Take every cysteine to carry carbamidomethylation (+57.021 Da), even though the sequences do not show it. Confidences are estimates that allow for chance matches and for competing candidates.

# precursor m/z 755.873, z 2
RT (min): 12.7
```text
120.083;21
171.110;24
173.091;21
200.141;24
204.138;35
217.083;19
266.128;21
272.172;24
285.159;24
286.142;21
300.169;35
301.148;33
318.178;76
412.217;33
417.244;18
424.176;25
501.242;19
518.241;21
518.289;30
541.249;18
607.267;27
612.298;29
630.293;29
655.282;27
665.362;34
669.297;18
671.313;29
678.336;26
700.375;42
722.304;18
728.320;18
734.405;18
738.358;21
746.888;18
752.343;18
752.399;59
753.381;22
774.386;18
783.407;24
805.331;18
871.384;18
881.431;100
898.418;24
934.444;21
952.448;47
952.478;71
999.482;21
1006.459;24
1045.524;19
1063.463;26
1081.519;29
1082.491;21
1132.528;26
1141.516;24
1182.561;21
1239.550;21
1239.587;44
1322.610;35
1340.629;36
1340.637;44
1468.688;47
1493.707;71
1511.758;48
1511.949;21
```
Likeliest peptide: VATGTEAESFTVNGK [99%]
Elemental formula: C64H103N17O25
Calculated mass: 1509.7311 Da
Explained intensity: 40%
Cleavages seen: 12 of 14
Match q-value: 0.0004
Protein: Profilin (TcWFU_000740, A0ABR4QFM1)
Residues: 63-77
Neutral mass: 1509.731 Da
Order not shown by the fragments: V1-A2, G14-K15
What each peak is: 881.431 y8+, 318.178 y3+, 952.478 y9+, 752.399 y7+, 1239.587 y12+, 1340.629 y13+, 300.169 y3-H2O+, 1322.610 y13-H2O+, 204.138 y2+, 665.362 y6+, 301.148 y3-NH3+, 412.217 b5-H2O+, 518.289 y5+, 612.298 b7-H2O+, 1081.519 y10+, 171.110 b2+, 120.083 F immonium, 1182.561 y11+, 417.244 y4+

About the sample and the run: Derived from Taenia hydatigena. The protease used was trypsin. The instrument in this experiment was TripleTOF 5600.